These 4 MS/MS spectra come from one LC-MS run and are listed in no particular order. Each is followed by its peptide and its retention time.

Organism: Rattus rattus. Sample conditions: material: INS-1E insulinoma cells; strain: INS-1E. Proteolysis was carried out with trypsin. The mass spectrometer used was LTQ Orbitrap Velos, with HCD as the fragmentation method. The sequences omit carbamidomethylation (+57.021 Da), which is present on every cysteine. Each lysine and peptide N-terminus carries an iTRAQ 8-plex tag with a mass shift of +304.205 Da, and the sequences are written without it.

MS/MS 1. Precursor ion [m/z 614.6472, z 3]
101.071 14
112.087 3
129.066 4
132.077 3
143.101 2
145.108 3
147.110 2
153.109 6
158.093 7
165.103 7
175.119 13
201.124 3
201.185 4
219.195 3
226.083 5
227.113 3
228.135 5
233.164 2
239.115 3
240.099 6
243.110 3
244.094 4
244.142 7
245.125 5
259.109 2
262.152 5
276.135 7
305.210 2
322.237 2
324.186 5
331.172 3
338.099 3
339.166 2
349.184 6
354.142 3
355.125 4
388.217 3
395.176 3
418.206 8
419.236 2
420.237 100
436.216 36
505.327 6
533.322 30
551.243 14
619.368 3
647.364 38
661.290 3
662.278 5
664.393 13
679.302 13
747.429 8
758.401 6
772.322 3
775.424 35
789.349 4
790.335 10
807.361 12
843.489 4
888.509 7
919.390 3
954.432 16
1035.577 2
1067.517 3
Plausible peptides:
- DLNQLFQQDSSSR (high)
Fragment assignments: 175.119 (y1), 262.152 (y2), 349.184 (y3), 436.216 (y4), 551.243 (y5), 679.302 (y6), 807.361 (y7), 954.432 (y8), 1067.517 (y9), 420.237 (b1), 533.322 (b2), 647.364 (b3), 775.424 (b4), 888.509 (b5), 1035.577 (b6), 158.093 (y1-NH3), 244.142 (y2-H2O), 245.125 (y2-NH3), 331.172 (y3-H2O), 418.206 (y4-H2O), 661.290 (y6-H2O), 662.278 (y6-NH3), 789.349 (y7-H2O), 790.335 (y7-NH3), 395.176 (y7-H2O++), 758.401 (b4-NH3), 505.327 (a2), 619.368 (a3), 747.429 (a4), 228.135 (LN internal), 243.110 (NQ internal), 244.094 (QD internal), 276.135 (FQ internal), 101.071 (Imm-Q), 112.087 (Imm-R-NH3), 305.210 (intact tag)
Elution time: 49.1 minutes

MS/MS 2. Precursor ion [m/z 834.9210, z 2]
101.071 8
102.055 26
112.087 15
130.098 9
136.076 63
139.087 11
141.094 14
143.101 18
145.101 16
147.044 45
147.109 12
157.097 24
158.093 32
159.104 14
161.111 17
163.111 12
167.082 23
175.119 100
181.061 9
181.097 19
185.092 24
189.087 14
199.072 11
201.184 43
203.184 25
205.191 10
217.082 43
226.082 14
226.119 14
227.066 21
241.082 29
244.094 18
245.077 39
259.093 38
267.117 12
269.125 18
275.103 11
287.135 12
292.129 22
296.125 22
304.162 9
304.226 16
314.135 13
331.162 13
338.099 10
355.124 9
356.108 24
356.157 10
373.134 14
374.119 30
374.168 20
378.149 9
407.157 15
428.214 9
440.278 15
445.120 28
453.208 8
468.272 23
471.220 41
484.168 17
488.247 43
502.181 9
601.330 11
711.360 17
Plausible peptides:
- YQDEEVLPSER (high)
Fragment assignments: 175.119 (y1), 304.162 (y2), 488.247 (y4), 601.330 (y5), 468.272 (b1), 711.360 (b3), 158.093 (y1-NH3), 287.135 (y2-NH3), 374.168 (y3-NH3), 471.220 (y4-NH3), 440.278 (a1), 296.125 (PSE-H2O internal), 314.135 (PSE internal), 355.124 (QDE-H2O internal), 356.108 (DEE-H2O internal), 373.134 (QDE internal), 374.119 (DEE internal), 502.181 (QDEE internal), 101.071 (Imm-Q), 102.055 (Imm-E), 112.087 (Imm-R-NH3), 136.076 (Imm-Y)
Elution time: 38.6 minutes

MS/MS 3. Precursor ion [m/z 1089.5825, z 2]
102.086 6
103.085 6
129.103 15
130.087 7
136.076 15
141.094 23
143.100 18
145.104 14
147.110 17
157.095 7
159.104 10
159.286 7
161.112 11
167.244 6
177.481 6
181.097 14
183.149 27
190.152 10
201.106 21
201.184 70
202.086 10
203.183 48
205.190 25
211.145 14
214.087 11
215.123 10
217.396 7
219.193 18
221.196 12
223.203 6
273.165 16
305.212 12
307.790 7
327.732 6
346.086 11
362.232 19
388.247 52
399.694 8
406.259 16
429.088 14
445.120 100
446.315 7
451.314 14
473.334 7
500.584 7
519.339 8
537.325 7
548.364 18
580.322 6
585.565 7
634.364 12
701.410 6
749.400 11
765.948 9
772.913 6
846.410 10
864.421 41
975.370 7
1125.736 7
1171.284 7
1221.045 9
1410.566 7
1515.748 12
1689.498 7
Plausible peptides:
- TLDDDVFM(ox)PLYPK (high)
Fragment assignments: 451.314 (y1), 548.364 (y2), 406.259 (b1), 519.339 (b2), 634.364 (b3), 749.400 (b4), 864.421 (b5), 846.410 (b5-H2O), 136.076 (Imm-Y), 305.212 (intact tag)
Elution time: 53.8 minutes

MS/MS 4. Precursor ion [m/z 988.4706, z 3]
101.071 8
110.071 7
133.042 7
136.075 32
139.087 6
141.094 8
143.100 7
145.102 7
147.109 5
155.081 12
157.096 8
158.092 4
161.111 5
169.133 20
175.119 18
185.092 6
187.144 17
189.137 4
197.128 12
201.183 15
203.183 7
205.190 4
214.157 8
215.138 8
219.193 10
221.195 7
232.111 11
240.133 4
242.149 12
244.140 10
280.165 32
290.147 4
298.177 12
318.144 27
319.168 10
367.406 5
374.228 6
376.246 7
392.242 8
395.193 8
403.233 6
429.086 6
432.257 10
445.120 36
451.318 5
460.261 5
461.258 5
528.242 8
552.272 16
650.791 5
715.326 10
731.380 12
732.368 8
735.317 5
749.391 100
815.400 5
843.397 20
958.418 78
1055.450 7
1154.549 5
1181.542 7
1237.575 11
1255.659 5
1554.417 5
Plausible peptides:
- SCYQDPVTLQLACVCDPGYIGSR (high)
Fragment assignments: 175.119 (y1), 319.168 (y3), 432.257 (y4), 749.391 (y7), 392.242 (b1), 552.272 (b2), 715.326 (b3), 843.397 (b4), 958.418 (b5), 1055.450 (b6), 1154.549 (b7), 158.092 (y1-NH3), 244.140 (y2-H2O), 731.380 (y7-H2O), 732.368 (y7-NH3), 1237.575 (b8-H2O), 815.400 (a4), 155.081 (PG internal), 169.133 (PV-CO internal), 187.144 (TL-CO internal), 197.128 (PV internal), 214.157 (LQ-CO internal), 215.138 (TL internal), 242.149 (LQ internal), 280.165 (PVT-H2O internal), 298.177 (PVT internal), 318.144 (PGY internal), 101.071 (Imm-Q), 133.042 (Imm-C(cam)), 136.075 (Imm-Y)
Elution time: 54.8 minutes